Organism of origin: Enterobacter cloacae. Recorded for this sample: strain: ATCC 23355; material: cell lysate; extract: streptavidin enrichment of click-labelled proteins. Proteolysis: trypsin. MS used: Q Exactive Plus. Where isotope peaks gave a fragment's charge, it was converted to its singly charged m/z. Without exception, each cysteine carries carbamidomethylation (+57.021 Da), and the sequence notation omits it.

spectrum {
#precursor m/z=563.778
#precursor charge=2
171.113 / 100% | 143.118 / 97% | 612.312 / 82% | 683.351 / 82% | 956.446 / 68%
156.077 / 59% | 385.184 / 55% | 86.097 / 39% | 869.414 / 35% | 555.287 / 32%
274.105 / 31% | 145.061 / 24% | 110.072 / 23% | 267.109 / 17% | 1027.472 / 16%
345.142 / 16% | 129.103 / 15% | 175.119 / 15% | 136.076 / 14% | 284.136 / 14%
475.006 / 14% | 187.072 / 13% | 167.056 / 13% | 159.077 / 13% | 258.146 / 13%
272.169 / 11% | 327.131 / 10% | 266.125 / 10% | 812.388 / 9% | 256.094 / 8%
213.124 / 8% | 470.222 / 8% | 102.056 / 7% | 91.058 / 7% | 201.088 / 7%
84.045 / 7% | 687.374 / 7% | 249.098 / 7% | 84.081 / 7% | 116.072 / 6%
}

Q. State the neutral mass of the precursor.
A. 1125.541 Da, obtained as 2 × (m/z − 1.00728).

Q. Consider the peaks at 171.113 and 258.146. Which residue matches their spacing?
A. For a gap of 87.033, the match is serine (S), with residue mass 87.032.

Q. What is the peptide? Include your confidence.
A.
#1 VASGEAGGITQH | near certain, 99%

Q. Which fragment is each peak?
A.
  156.077 y1+
  284.136 y2+
  385.184 y3+
  555.287 y5+
  612.312 y6+
  683.351 y7+
  812.388 y8+
  869.414 y9+
  956.446 y10+
  171.113 b2+
  258.146 b3+
  266.125 y2-H2O+
  267.109 y2-NH3+
  143.118 a2+
  145.061 int SG
  159.077 int AS
  187.072 int GE
  201.088 int EA
  256.094 int SGE-H2O
  274.105 int SGE
  345.142 int ASGE
  84.045 imm(E-H2O)
  86.097 imm(L/I)
  102.056 imm(E)
  110.072 imm(H)

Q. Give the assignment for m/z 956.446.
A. Ion: y10+. m/z: 956.446. Corresponds to the last 10 residues (SGEAGGITQH), charge 1+.

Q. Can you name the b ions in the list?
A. b2 and b3.

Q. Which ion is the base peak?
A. m/z 171.113 represents b2+, namely the first 2 residues (VA), charge 1+.

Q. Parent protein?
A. Translation initiation factor IF-2 (infB, Q9ZF25), residues 423 to 434.